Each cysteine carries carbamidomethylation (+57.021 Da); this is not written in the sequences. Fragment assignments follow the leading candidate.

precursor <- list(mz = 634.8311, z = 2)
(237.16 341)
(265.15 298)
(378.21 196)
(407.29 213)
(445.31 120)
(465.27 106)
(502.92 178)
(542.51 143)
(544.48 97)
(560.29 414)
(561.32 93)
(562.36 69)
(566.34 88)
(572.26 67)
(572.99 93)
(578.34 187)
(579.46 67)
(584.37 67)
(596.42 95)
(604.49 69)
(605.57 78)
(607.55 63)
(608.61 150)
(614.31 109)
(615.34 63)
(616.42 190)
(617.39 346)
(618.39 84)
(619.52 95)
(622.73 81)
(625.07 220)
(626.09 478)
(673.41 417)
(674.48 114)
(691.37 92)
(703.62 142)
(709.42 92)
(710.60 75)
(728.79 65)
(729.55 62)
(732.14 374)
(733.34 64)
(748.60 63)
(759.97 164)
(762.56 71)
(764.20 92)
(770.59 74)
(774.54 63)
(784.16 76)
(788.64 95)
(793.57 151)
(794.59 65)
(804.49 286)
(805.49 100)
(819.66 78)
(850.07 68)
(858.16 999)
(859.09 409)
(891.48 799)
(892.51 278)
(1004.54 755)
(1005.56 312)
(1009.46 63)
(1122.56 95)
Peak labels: [(445.31, "y4"), (560.29, "y5 +D"), (673.41, "y6 +L"), (804.49, "y7 +M"), (891.48, "y8 +S"), (1004.54, "y9 +L"), (502.92, "y9^2"), (584.37, "y10^2 +Y"), (265.15, "b2 +TY"), (378.21, "b3 +L"), (465.27, "b4 +S"), (596.42, "b5 +M"), (709.42, "b6 +L"), (1009.46, "b9 +DNA"), (1122.56, "b10 +L"), (578.34, "b5-18"), (691.37, "b6-18"), (237.16, "a2"), (626.09, "p-18^2"), (561.32, "y5+i"), (579.46, "b5-18+i"), (674.48, "y6+i"), (805.49, "y7+i"), (892.51, "y8+i"), (1005.56, "y9+i")]
ID: TYLSMLDNALK (prob. 99%)
Modified residues: none; Formula: C56H93N13O18S; Theoretical neutral mass: 1267.6482 Da; Error: -0.5 ppm; Bonds covered: 9 of 10; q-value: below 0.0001; Measured neutral mass: 1267.648 Da

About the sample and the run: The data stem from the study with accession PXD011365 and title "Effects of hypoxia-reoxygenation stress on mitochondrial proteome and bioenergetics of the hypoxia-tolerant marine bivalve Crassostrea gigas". organism=Magallana gigas. The sample: material: gill mitochondria; extract: phosphoprotein-enriched mitochondrial proteins. Protease: trypsin. Fragments were measured at unit resolution, so match them within 0.5 m/z.